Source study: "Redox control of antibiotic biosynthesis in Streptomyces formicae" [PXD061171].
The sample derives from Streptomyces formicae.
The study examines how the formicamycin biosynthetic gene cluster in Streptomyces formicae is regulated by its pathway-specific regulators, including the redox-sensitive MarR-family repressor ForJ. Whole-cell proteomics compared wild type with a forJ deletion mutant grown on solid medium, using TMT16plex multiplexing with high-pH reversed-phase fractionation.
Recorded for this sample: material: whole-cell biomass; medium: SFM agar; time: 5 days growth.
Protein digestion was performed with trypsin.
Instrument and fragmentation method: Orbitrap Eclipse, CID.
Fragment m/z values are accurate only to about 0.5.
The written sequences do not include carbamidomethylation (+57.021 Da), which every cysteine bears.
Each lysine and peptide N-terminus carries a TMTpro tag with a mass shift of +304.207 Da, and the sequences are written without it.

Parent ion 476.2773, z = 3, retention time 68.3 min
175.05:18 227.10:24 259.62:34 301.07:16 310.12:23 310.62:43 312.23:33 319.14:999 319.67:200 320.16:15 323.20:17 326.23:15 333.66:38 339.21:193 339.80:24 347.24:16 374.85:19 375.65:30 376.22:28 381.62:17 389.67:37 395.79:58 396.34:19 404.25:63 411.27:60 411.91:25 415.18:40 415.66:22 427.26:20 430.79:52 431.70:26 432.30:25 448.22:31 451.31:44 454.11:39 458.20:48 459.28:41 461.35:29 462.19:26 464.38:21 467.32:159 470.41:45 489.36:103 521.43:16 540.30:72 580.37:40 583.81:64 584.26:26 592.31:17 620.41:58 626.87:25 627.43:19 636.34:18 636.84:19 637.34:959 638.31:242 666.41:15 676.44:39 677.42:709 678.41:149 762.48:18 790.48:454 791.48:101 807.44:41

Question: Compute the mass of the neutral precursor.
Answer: First m/z − 1.00728, then × 3: 1425.810 Da.

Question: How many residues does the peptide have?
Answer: It has 10 residues.

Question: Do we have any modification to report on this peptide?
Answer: None.

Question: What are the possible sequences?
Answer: ALMGLPEVHR
Posterior probability: 99%

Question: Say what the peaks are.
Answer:
312.23 → y2+
319.14 → y5++
339.21 → b4++
376.22 → b1+
404.25 → y7++
411.27 → y3+
489.36 → b2+
540.30 → y4+
620.41 → b3+
626.87 → b9++
637.34 → y5+
638.31 → y5+ 13C
677.42 → b4+
678.41 → b4+ 13C
790.48 → b5+
791.48 → b5+ 13C
807.44 → y7+

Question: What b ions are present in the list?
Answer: b1, b2, b3, b4, b5 and b9.

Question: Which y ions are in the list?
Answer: y2, y3, y4, y5 and y7.

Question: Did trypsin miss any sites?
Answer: No.